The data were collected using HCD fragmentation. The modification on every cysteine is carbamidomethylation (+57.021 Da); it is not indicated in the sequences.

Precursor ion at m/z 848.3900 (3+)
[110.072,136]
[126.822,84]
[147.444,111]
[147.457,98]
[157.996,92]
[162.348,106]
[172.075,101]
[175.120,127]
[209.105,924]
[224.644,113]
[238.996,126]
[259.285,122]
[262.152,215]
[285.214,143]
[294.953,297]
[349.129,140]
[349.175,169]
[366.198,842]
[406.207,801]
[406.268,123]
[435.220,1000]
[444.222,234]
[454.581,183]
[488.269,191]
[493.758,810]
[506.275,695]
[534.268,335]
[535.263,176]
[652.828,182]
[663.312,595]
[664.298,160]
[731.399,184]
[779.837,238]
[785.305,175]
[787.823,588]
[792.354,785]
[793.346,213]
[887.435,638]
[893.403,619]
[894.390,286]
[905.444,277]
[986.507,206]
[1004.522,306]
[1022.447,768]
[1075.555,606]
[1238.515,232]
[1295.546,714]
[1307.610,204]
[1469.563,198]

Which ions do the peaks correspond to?
y1: 175.120
y2: 262.152
y4: 406.207
y5: 534.268
y6: 663.312
y7: 792.354
y8: 893.403
b2: 209.105
b5: 506.275
b7^2+: 366.198
b10: 1004.522
b11: 1075.555
b5-H2O: 488.269
b9-H2O: 887.435
b9-H2O^2+: 444.222
b10-H2O: 986.507
b10-H2O^2+: 493.758
imm(H): 110.072

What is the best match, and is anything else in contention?
HAPLSPQSSVASSGSEQTEEQGSSR - 90%

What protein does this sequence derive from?
Protein Smaug homolog 2 (SAMD4B, Q5PRF9), residues 267 to 291.

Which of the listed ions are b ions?
b2, b5, b7, b10 and b11.